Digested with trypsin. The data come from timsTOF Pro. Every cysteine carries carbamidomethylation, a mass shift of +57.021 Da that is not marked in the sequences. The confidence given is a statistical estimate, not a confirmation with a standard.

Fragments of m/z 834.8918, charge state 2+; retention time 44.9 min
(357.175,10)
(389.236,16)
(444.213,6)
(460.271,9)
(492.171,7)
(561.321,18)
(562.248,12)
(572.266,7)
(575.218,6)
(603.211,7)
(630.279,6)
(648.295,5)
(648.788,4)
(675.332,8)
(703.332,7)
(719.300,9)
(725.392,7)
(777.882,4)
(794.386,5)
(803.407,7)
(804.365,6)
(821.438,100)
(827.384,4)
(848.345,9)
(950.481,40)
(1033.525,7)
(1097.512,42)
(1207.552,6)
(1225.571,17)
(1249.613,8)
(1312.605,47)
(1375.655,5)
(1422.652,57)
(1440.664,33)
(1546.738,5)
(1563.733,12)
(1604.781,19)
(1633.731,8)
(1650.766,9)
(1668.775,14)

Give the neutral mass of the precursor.
Take the m/z, subtract 1.00728, multiply what remains by 2, and you get 1667.769 Da.

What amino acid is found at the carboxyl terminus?
Lysine (K)

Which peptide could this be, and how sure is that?
DLQSQM(ox)EPYTAEIK, confident

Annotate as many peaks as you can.
357.175 b3, 389.236 y3, 460.271 y4, 492.171 int(SQM(ox)E), 561.321 y5, 562.248 int(PYTAE), 572.266 b5, 648.295 y11-NH3++, 675.332 int(PYTAEI), 719.300 b6, 821.438 y7, 848.345 b7, 950.481 y8, 1097.512 y9, 1207.552 y10-H2O, 1225.571 y10, 1312.605 y11, 1422.652 y12-H2O, 1440.664 y12, 1668.775 prec

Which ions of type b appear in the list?
b3, b5, b6 and b7.

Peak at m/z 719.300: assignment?
The annotation at m/z 719.300 is b6, which stands for the first 6 residues (DLQSQM), charge 1+.

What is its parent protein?
Apolipoprotein A-I-like (LOC113116736, A0A6P6R606, Carassius auratus), residues 173 to 186; it is shared, with other genes numbering 1.